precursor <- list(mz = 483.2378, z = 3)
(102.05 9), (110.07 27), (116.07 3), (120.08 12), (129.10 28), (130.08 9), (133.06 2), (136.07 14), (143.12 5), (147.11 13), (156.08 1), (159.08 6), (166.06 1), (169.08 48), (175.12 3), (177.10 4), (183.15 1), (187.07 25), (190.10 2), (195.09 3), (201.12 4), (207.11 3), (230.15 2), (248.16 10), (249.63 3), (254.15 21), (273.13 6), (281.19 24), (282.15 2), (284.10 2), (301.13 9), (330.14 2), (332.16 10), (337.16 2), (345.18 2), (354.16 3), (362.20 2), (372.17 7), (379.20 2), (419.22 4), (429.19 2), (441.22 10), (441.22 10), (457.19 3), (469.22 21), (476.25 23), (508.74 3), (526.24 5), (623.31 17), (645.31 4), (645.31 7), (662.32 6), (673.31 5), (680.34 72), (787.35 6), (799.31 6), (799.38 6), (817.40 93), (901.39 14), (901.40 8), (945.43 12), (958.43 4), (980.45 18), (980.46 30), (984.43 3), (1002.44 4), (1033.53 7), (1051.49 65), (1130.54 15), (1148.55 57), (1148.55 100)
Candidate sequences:
- EGIPAYHGFGGNTK: firm, 99%
Mods: none
Theoretical neutral mass: 1446.6892 Da
Matched intensity: 68%
Neutral mass: 1446.692 Da
Order taken from the database: E1-G2
Explained peaks: 1148.55 y11, 817.40 y8, 680.34 y7, 1051.49 y10, 980.46 y9, 129.10 y1-H2O, 110.07 immonium H, 187.07 b2, 476.25 y5, 469.22 int. PAYH, 623.31 y6, 1130.54 y11-H2O, 136.07 immonium Y, 147.11 y1, 120.08 immonium F, 248.16 y2, 332.16 y7-NH3 2+, 301.13 int. YH, 130.08 y1-NH3, 372.17 int. AYH, 662.32 y7-H2O, 273.13 int. YH-CO, 799.38 y8-H2O, 159.08 a2, 673.31 int. PAYHGF, 526.24 y10 2+, 419.22 y4, 195.09 int. HG, 116.07 y2-NH3 2+, 429.19 int. AYHG, 230.15 y2-H2O, 362.20 y3, 345.18 y3-NH3, 330.14 int. GGNT, 379.20 b4-H2O, 282.15 b3-H2O

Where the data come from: Protease: trypsin.